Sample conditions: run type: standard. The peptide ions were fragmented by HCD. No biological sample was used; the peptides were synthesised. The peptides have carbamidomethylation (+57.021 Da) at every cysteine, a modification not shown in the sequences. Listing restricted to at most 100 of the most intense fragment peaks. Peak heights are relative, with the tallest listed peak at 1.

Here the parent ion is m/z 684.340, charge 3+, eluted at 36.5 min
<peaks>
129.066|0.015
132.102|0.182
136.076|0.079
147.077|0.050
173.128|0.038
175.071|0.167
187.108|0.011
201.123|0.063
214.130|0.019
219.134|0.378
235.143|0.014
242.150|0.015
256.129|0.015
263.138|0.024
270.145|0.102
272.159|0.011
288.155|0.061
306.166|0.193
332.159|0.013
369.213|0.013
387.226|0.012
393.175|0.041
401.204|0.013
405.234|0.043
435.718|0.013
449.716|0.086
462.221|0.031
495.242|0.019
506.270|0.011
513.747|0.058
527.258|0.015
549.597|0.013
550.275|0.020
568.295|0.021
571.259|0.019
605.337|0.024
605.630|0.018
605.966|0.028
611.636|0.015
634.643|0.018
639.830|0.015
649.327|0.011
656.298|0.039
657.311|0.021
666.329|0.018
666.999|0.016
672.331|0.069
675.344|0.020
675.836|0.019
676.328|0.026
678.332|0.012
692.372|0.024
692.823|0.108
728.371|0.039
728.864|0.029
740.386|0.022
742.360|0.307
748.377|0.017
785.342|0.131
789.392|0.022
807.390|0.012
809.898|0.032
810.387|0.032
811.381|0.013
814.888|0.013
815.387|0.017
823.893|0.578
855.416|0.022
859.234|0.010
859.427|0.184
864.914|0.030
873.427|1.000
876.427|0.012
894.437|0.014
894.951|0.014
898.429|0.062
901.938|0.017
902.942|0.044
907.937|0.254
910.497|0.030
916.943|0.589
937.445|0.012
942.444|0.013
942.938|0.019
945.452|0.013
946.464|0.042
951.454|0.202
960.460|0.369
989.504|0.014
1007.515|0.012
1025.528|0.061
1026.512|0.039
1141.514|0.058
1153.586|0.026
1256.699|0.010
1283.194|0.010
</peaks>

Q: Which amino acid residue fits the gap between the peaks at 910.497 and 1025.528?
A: A gap of 115.031 fits aspartate (D), residue mass 115.027.

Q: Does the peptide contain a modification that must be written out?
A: No modifications to list.

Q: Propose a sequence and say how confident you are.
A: GRPSEEELQDSRVYVSSL [99%]

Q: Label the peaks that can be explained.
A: 132.102 y(1), 136.076 imm(Y), 147.077 int(SS-CO), 175.071 int(SS), 187.108 int(VS), 201.123 y(2)-H2O, 214.130 b(2), 219.134 y(2), 235.143 int(VY-CO), 242.150 int(LQ), 263.138 int(VY), 288.155 y(3)-H2O, 306.166 y(3), 387.226 y(4)-H2O, 393.175 b(7)²⁺, 405.234 y(4), 449.716 b(8)²⁺, 506.270 int(SRVY), 513.747 b(9)²⁺, 527.258 b(5), 568.295 y(5), 571.259 b(10)²⁺, 656.298 b(6), 678.332 p-H2O³⁺, 692.823 b(12)²⁺, 742.360 b(13)²⁺, 785.342 b(7), 814.888 b(14)-H2O²⁺, 815.387 b(14)-NH3²⁺, 823.893 b(14)²⁺, 864.914 b(15)-NH3²⁺, 873.427 b(15)²⁺, 898.429 b(8), 907.937 b(16)-H2O²⁺, 910.497 y(8), 916.943 b(16)²⁺, 951.454 b(17)-H2O²⁺, 960.460 b(17)²⁺, 1007.515 y(9)-H2O, 1025.528 y(9), 1141.514 b(10), 1153.586 y(10)